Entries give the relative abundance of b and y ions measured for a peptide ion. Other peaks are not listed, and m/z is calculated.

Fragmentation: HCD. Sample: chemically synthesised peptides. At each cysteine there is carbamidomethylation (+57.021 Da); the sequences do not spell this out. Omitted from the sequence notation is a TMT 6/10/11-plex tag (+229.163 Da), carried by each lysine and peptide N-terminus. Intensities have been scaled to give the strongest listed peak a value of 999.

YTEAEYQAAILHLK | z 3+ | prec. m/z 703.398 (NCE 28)
```
* 626.419 / 999 <y3>
* 489.360 / 639 <y2>
* 739.503 / 519 <y4>
* 376.276 / 509 <y1>
* 313.713 / 490 <y3^2>
* 823.404 / 410 <b5>
* 370.255 / 290 <y4^2>
* 810.417 / 260 <b12^2>
* 866.959 / 200 <b13^2>
* 1256.600 / 200 <b9>
* 852.587 / 180 <y5>
* 986.467 / 170 <b6>
* 1369.684 / 140 <b10>
* 426.797 / 120 <y5^2>
* 462.316 / 120 <y6^2>
* 923.624 / 110 <y6>
* 1482.768 / 100 <b11>
* 694.361 / 90 <b4>
* 994.661 / 80 <y7>
* 1114.525 / 80 <b7>
* 1185.562 / 80 <b8>
* 497.834 / 70 <y7^2>
* 643.395 / 70 <y9^2>
* 623.324 / 50 <b3>
* 393.234 / 30 <b1>
* 561.863 / 30 <y8^2>
* 743.435 / 20 <y11^2>
* 858.480 / 20 <y13^2>
```

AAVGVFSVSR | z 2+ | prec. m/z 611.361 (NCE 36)
```
* 175.119 / 999 <y1>
* 627.403 / 989 <b5>
* 921.515 / 799 <y9>
* 301.207 / 709 <b1>
* 751.410 / 699 <y7>
* 372.244 / 669 <b2>
* 861.503 / 589 <b7>
* 471.313 / 579 <b3>
* 850.478 / 549 <y8>
* 774.471 / 519 <b6>
* 1047.604 / 460 <b9>
* 528.334 / 430 <b4>
* 960.572 / 270 <b8>
* 595.320 / 200 <y5>
* 694.388 / 110 <y6>
* 262.151 / 100 <y2>
* 361.219 / 90 <y3>
* 448.251 / 90 <y4>
```

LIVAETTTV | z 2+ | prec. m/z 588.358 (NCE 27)
```
* 219.134 / 999 <y2>
* 755.486 / 731 <b5>
* 856.534 / 656 <b6>
* 626.444 / 432 <b4>
* 555.407 / 403 <b3>
* 957.582 / 388 <b7>
* 320.182 / 134 <y3>
* 456.338 / 104 <b2>
* 118.086 / 45 <y1>
* 343.254 / 45 <b1>
```